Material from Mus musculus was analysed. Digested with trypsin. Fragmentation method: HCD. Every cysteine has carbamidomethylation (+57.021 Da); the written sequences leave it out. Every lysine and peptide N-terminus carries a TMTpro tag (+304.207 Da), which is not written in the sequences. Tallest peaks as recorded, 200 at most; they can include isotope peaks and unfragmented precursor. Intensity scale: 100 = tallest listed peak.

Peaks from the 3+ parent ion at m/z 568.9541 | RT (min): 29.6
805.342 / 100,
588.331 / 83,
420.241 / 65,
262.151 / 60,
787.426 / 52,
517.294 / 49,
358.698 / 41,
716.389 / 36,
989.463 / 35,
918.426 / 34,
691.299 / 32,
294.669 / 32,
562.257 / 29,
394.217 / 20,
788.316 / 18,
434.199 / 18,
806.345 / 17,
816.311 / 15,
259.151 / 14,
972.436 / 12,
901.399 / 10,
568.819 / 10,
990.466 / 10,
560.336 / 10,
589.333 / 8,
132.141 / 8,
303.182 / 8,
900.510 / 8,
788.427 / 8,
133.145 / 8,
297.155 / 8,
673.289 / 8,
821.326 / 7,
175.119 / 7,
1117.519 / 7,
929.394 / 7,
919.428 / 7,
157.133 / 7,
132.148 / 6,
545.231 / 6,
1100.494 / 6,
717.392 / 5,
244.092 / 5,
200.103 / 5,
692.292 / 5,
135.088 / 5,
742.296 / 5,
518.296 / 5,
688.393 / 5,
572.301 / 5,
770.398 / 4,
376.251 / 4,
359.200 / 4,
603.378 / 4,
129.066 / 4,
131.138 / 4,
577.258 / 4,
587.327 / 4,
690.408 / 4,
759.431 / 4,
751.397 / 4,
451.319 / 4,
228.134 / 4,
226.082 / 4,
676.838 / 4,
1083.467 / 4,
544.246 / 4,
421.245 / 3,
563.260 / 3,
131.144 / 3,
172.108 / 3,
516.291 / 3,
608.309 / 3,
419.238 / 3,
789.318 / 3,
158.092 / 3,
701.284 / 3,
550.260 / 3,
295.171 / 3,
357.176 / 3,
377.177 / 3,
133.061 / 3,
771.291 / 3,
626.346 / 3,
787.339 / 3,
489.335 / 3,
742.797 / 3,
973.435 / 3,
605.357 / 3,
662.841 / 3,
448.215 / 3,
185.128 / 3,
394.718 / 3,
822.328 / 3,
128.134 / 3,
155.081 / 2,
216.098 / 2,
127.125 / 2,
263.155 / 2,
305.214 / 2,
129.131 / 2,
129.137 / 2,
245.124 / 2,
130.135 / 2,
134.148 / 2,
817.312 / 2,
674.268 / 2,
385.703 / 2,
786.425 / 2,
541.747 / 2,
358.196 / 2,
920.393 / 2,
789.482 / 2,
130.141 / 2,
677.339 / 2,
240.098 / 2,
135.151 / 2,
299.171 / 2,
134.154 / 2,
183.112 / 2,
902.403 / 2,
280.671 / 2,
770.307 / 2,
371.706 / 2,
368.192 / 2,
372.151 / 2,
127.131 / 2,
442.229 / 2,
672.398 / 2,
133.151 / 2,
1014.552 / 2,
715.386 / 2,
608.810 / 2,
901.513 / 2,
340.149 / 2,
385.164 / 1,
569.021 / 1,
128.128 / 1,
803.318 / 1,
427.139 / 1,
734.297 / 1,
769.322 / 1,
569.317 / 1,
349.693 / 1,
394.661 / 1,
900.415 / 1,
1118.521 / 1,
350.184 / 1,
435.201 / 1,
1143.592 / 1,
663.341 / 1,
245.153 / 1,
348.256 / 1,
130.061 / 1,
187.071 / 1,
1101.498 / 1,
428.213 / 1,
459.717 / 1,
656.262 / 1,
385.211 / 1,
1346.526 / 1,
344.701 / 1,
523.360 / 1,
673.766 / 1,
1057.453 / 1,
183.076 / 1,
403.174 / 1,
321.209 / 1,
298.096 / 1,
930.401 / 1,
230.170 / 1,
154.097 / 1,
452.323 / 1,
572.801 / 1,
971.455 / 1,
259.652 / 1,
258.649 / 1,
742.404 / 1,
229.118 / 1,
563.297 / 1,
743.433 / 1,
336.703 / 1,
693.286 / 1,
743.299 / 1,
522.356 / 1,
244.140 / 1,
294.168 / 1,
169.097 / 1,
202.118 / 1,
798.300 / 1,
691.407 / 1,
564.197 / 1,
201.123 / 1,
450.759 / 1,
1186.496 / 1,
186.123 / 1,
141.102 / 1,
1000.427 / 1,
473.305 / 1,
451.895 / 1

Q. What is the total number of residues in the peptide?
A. 13 residues.

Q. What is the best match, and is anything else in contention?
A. DPAQALNEQGDSR (0.99)

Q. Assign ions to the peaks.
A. 127.125 [reporter ion]; 127.131 [reporter ion]; 128.128 [reporter ion]; 128.134 [reporter ion]; 129.131 [reporter ion]; 129.137 [reporter ion]; 130.135 [reporter ion]; 130.141 [reporter ion]; 131.138 [reporter ion]; 131.144 [reporter ion]; 132.141 [reporter ion]; 132.148 [reporter ion]; 133.145 [reporter ion]; 133.151 [reporter ion]; 134.148 [reporter ion]; 134.154 [reporter ion]; 135.151 [reporter ion]; 141.102 [int PA-CO]; 157.133 [int AL-CO]; 158.092 [y1-NH3]; 169.097 [int PA]; 172.108 [int AQ-CO]; 175.119 [y1]; 185.128 [int AL]; 200.103 [int AQ]; 216.098 [int NE-CO]; 226.082 [int NE-H2O]; 228.134 [int LN]; 244.092 [int NE]; 244.140 [y2-H2O]; 245.124 [y2-NH3]; 262.151 [y2]; 263.155 [y2 13C]; 297.155 [int PAQ]; 299.171 [int ALN]; 305.214 [cleaved tag]; 357.176 [int LNE]; 368.192 [int PAQA]; 372.151 [int NEQ]; 377.177 [y3]; 394.661 [y7-NH3²⁺]; 403.174 [y7²⁺]; 420.241 [b1]; 421.245 [b1 13C]; 428.213 [int ALNE]; 434.199 [y4]; 435.201 [y4 13C]; 459.717 [y8²⁺]; 517.294 [b2]; 518.296 [b2 13C]; 544.246 [y5-H2O]; 545.231 [y5-NH3]; 550.260 [y10-H2O²⁺]; 560.336 [a3]; 562.257 [y5]; 563.260 [y5 13C]; 588.331 [b3]; 589.333 [b3 13C]; 673.289 [y6-H2O]; 674.268 [y6-NH3]; 688.393 [a4]; 691.299 [y6]; 716.389 [b4]; 717.392 [b4 13C]; 759.431 [a5]; 770.398 [b5-NH3]; 787.339 [y7-H2O]; 787.426 [b5]; 788.316 [y7-NH3]; 788.427 [b5 13C]; 789.318 [y7-NH3 13C]; 805.342 [y7]; 806.345 [y7 13C]; 900.415 [y8-H2O]; 900.510 [b6]; 901.399 [y8-NH3]; 901.513 [b6 13C]; 902.403 [y8-NH3 13C]; 918.426 [y8]; 919.428 [y8 13C]; 971.455 [y9-H2O]; 972.436 [y9-NH3]; 973.435 [y9-NH3 13C]; 989.463 [y9]; 990.466 [y9 13C]; 1014.552 [b7]; 1100.494 [y10-NH3]; 1101.498 [y10-NH3 13C]; 1117.519 [y10]; 1118.521 [y10 13C]; 1143.592 [b8]

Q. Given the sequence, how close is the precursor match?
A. The theoretical m/z is 568.9539, which gives an error of +0.3 ppm.

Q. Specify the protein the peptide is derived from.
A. WD repeat and FYVE domain-containing protein 3 (Wdfy3, Q6VNB8), residues 522 to 534.

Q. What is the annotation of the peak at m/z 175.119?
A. The ion y1 accounts for m/z 175.119: the last residue (R), charge 1+.